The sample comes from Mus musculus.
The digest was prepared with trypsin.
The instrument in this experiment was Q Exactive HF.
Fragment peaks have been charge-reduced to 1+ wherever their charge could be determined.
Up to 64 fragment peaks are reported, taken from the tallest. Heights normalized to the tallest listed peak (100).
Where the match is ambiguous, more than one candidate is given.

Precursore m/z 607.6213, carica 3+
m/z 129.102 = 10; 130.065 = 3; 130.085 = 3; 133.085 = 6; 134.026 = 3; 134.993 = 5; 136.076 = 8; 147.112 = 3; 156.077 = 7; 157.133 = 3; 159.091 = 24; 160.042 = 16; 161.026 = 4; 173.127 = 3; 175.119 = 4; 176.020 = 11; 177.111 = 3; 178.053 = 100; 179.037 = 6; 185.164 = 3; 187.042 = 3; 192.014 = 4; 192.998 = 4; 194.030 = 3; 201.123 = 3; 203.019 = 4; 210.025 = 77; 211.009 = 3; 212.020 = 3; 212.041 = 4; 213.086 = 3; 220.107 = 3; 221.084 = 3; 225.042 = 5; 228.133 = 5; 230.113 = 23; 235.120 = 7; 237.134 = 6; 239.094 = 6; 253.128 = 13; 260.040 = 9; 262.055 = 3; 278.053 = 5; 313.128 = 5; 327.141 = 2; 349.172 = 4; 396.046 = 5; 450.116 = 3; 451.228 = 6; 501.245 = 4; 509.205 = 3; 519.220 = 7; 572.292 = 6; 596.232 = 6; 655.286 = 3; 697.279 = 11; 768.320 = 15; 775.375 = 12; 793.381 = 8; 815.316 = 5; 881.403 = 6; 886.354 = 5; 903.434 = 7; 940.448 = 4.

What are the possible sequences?
VHVDPSGTFLATSC[+57.0215]SDK (99%)

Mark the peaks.
768.320: y7+; 775.375: b8-H2O+; 697.279: y6+; 129.102: y1-H2O+; 793.381: b8+; 881.403: y8+; 237.134: b2+; 596.232: y5+; 451.228: b4+; 349.172: y3+; 940.448: b9+; 147.112: y1+; 130.085: y1-NH3+; 509.205: y4+

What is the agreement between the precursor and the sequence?
Against the calculated m/z of 607.6210, the error is +0.6 ppm.

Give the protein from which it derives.
WD repeat-containing protein 62 (Wdr62, Q3U3T8), residues 679 to 695.